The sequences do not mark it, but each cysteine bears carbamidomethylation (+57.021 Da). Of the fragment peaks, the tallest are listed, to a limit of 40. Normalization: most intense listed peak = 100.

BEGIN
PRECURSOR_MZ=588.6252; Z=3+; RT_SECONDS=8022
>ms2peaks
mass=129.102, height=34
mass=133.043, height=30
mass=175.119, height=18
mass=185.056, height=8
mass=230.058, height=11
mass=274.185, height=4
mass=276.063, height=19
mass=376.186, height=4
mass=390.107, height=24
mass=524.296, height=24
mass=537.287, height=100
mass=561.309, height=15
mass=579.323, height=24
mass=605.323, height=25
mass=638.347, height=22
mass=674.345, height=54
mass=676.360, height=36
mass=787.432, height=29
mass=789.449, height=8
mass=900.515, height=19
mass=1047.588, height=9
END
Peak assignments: y1 = 175.119 | y4 = 537.287 | y5 = 674.345 | y6 = 787.432 | y7 = 900.515 | y8 = 1047.588 | y8 2+ = 524.296 | y10 2+ = 638.347 | b2 = 276.063 | b3 = 390.107 | a1 = 133.043 | internal DIF = 376.186
Proposed sequence: CDNVDIFILHPHQR (99%)
Molecular formula: C77H118N24O22S
Monoisotopic mass: 1762.8573 Da
Precursor mass error: -2.0 ppm
Matched intensity: 68%
Organism: Pseudomonas putida
Measured neutral mass: 1762.854 Da
Order not shown by the fragments: C1-D2, D5-I6, P11-Q13
Apparently also in the isolation window: QHISLPPEALATTEVR (3+, m/z 587.99): y2 = 274.185 | b5 = 579.323 | y5 = 605.323 | y6 = 676.360 | y7 = 789.449

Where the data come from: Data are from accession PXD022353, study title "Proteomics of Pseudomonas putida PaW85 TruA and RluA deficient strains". This one is from Pseudomonas putida KT2440. Conditions of this sample: strain: PaW85 (KT2440 isogenic); material: whole cells; genotype: rluA deletion; medium: M9 glucose + casamino acids; time: mid-log phase. Cleavage enzyme: trypsin. The mass spectrometer used for acquisition was LTQ Orbitrap XL.